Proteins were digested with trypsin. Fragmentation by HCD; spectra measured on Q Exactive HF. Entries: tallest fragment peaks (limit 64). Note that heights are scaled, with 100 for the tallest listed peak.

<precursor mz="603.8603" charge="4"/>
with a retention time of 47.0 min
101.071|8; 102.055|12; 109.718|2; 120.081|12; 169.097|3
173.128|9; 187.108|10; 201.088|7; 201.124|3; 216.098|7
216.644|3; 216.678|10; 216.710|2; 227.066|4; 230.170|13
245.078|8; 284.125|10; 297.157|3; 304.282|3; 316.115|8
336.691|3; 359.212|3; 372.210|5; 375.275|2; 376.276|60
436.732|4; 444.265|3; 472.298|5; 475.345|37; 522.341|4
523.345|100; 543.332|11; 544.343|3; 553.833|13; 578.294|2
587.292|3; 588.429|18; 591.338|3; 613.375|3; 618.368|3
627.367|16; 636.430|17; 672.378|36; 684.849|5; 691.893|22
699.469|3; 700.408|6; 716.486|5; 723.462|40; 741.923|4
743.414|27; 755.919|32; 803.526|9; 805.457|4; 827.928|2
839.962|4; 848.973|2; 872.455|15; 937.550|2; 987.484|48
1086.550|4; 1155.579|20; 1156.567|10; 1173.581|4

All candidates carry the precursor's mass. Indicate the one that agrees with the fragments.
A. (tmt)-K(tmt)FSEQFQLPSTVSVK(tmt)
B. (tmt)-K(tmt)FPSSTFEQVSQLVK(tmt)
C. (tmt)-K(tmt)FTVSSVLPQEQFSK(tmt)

(tmt)-K(tmt)FPSSTFEQVSQLVK(tmt) (B).

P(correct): 0.99
Annotation:
- 101.071: immonium Q
- 102.055: immonium E
- 120.081: immonium F
- 230.170: intact tag
- 376.276: y1+
- 475.345: y2+
- 553.833: b6++
- 588.429: y3+
- 618.368: b7-H2O++
- 627.367: b7++
- 691.893: b8++
- 699.469: y4-NH3+
- 716.486: y4+
- 755.919: b9++
- 803.526: y5+
- 805.457: b10++
- 839.962: y13++
- 848.973: b11++